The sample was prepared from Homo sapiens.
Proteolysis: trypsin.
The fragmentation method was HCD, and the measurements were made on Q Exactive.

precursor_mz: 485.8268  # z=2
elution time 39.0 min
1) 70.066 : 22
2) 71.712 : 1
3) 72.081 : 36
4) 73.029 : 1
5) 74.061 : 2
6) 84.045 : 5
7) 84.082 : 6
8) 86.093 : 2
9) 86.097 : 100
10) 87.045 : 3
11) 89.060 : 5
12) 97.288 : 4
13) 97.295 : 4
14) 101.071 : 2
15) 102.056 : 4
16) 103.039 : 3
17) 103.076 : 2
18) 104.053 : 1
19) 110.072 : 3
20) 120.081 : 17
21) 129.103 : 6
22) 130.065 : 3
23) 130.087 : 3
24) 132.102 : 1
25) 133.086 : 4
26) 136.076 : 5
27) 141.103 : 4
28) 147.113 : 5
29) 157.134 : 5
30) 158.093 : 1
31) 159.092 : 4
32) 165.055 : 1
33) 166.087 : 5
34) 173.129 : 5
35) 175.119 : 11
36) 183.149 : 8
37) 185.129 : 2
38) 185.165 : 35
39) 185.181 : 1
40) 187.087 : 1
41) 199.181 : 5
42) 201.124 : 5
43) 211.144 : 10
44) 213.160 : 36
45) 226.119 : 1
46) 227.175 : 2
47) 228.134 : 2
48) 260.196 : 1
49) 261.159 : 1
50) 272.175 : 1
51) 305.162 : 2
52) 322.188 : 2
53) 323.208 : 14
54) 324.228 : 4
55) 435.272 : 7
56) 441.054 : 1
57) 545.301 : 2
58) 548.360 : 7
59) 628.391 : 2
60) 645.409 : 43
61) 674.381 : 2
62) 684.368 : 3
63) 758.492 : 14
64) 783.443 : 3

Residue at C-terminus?
Arginine, written R.

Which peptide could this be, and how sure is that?
1. VLLPLIFR [high]

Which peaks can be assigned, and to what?
Imm-P = 70.07 | Imm-V = 72.08 | Imm-L/I = 86.10 | Imm-F = 120.08 | y1-NH3+ = 158.09 | y1+ = 175.12 | internal LP-CO = 183.15 | a2+ = 185.17 | internal LL-CO = 199.18 | internal LP = 211.14 | b2+ = 213.16 | internal LL = 227.18 | internal IF = 261.16 | y2-NH3+ = 305.16 | y2+ = 322.19 | y5++ = 323.21 | internal LLP = 324.23 | y3+ = 435.27 | y4+ = 548.36 | y5+ = 645.41 | y6+ = 758.49

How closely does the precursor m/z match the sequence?
With a calculated m/z of 485.8260, the error comes to +1.6 ppm.

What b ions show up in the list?
b2.

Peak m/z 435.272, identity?
m/z 435.272, ion y3+, the last 3 residues (IFR), charge 1+.

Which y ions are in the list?
y1, y2, y3, y4, y5 and y6.